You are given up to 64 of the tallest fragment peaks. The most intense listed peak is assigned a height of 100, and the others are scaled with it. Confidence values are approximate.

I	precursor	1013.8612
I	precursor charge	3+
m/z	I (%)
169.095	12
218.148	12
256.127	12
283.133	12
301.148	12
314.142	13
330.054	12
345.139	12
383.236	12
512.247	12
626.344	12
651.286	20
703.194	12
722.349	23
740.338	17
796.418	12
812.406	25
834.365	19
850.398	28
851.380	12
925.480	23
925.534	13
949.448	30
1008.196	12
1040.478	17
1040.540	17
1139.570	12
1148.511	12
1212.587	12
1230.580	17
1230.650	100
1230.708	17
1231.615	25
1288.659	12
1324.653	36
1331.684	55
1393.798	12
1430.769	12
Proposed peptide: [+57.0215]-DKPEDAVLDVQGIATVTPAIVQAC[+57.0215]TQDK [25%]; alternatively D[+57.0215]KPEDAVLDVQGIATVTPAIVQAC[+57.0215]TQDK [5%]
Matched peaks under the best match: 651.29 = y(5), 850.40 = y(7), 949.45 = y(8), 1230.65 = y(11), 1331.68 = y(12), 1430.77 = y(13), 301.15 = b(2), 925.48 = b(8), 1040.48 = b(9), 1139.57 = b(10), 1324.65 = b(12), 1212.59 = y(11)-H2O, 512.25 = b(9)-NH3^2+, 796.42 = b(15)-H2O^2+, 1008.20 = prec-NH3^3+, 383.24 = internal TPAI

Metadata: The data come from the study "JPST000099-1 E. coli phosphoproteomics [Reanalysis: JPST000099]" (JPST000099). Sample from Escherichia coli. Experimental condition: extract: phosphopeptide enrichment. Enzyme: trypsin. The instrument was TripleTOF 5600.